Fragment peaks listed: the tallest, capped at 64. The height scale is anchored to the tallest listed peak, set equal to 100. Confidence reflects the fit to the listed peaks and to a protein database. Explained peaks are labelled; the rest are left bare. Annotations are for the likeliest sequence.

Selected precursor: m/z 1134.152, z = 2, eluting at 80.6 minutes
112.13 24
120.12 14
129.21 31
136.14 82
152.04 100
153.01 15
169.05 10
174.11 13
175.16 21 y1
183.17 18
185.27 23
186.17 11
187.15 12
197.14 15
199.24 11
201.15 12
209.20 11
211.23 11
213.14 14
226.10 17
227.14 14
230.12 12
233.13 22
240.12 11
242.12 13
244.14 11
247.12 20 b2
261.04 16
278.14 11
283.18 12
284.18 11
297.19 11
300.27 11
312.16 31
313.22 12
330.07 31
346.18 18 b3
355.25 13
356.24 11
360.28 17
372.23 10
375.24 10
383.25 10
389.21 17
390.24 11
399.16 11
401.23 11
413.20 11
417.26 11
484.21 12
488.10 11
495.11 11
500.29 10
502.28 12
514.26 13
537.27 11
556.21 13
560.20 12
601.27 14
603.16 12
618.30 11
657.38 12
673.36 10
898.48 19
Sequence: VM(+15.99)VIGAGVAGLAAIGAANSLGAIVR
Reliability: possible
Also possible: VPATAIRLLMGESSVLVLGGQR, unlikely

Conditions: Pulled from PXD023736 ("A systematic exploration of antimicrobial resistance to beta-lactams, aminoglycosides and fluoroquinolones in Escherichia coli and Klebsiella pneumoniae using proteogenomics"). The sample originates from Escherichia coli. The sample: material: cell pellet; medium: Mueller-Hinton II broth; time: overnight culture. Proteolytic enzyme: trypsin. Acquisition details: instrument Orbitrap Fusion Lumos, fragmentation HCD. MS2 resolution: low (0.5 m/z tolerance).